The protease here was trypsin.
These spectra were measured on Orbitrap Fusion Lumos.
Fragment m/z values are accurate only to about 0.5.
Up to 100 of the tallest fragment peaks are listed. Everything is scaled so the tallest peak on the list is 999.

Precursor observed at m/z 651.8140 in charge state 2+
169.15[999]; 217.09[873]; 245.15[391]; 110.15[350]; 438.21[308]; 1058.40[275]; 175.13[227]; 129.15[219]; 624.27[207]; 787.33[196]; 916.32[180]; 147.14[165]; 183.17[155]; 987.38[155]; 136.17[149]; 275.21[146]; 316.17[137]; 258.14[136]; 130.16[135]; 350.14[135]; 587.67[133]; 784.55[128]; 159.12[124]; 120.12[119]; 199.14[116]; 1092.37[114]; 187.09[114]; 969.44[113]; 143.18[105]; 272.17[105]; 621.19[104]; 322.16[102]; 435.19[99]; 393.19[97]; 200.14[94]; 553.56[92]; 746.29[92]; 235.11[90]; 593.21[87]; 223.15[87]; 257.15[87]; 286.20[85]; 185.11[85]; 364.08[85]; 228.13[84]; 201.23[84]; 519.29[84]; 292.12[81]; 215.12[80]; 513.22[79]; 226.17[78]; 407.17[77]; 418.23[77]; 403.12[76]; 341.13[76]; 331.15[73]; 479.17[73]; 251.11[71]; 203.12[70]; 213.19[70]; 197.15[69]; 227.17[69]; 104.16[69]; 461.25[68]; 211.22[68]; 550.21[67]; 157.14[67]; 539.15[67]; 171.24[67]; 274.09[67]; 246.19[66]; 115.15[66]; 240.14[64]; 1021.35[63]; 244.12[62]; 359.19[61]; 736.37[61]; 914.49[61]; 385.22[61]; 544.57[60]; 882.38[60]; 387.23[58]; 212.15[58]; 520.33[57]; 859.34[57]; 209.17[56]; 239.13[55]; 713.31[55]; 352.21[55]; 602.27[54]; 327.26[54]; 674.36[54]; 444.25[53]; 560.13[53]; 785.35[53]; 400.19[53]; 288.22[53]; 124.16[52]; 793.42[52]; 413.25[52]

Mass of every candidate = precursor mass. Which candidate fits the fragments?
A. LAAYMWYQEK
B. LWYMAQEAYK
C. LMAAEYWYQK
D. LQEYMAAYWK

Best fit: C

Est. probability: 99%
Ions assigned:
  104.16 imm. M
  129.15 y1-H2O
  136.17 imm. Y
  147.14 y1
  159.12 imm. W
  217.09 a2
  245.15 b2
  257.15 y2-H2O
  258.14 y2-NH3
  275.21 y2
  288.22 a3
  316.17 b3
  359.19 a4
  387.23 b4
  438.21 y3
  624.27 y4
  787.33 y5
  916.32 y6
  969.44 y7-H2O
  987.38 y7
  1058.40 y8